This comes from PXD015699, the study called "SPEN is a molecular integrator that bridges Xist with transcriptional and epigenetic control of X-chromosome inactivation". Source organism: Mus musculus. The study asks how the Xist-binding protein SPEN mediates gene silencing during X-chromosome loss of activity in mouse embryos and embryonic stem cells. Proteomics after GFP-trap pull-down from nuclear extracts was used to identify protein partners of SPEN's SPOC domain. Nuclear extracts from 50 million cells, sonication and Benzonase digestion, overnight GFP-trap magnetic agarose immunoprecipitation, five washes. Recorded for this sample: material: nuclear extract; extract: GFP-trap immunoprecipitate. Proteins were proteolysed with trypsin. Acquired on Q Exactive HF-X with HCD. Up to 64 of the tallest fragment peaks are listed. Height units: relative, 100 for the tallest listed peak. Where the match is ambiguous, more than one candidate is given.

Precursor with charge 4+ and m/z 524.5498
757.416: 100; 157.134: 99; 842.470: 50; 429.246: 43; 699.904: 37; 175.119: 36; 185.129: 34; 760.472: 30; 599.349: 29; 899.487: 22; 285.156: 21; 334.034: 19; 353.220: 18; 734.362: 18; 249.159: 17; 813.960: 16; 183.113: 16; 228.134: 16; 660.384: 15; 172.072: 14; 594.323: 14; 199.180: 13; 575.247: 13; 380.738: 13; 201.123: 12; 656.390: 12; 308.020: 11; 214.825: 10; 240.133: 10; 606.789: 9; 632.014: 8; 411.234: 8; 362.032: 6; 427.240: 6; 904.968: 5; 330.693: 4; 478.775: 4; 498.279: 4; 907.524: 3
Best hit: AILNGIDSINKVLEHFRR (prob. 0.99)
PTMs: none; Formula: C93H155N29O26; Calculated mass: 2094.1698 Da; Mass error: +0.1 ppm; Intensity explained: 65%; Protein: Structural maintenance of chromosomes protein 3 (Smc3, Q9CW03); Position in protein: 504-521; Residues whose order the peaks leave open: A1-I2, I9-K11, L13-R17
Marked peaks:
  157.13 a2
  172.07 internal NG
  175.12 y1
  183.11 internal SI-18
  185.13 b2
  201.12 internal SI
  228.13 internal LN
  285.16 internal LNG
  429.25 y6^2+
  478.78 y7^2+
  656.39 y10^2+
  699.90 y11^2+
  757.42 y12^2+
  813.96 y13^2+
  842.47 y14^2+
  899.49 y15^2+